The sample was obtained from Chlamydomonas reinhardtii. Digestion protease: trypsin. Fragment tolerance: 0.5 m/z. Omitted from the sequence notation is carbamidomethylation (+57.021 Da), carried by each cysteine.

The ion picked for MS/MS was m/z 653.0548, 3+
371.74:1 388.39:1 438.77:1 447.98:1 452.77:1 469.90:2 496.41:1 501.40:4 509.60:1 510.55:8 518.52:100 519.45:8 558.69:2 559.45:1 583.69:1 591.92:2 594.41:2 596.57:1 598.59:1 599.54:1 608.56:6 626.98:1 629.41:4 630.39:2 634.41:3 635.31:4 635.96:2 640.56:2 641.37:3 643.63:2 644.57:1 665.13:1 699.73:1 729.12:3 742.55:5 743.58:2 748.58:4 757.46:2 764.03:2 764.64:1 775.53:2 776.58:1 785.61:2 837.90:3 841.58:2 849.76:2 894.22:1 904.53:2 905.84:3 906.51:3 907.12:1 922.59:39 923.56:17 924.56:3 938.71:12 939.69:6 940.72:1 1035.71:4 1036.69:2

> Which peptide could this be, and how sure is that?
  KGILFESFPPVLQLQLK (firm)

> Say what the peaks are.
501.40 -> y4 | 510.55 -> b9²⁺ | 518.52 -> y9²⁺ | 591.92 -> y10²⁺ | 608.56 -> b11²⁺ | 629.41 -> y5 | 630.39 -> y5 iso1 | 729.12 -> b13²⁺ | 742.55 -> y6 | 743.58 -> y6 iso1 | 757.46 -> b7-H2O | 785.61 -> b14²⁺ | 849.76 -> b15²⁺ | 922.59 -> b8 | 923.56 -> b8 iso1 | 938.71 -> y8 | 939.69 -> y8 iso1 | 1035.71 -> y9 | 1036.69 -> y9 iso1

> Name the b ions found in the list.
b8, b9, b11, b13, b14 and b15.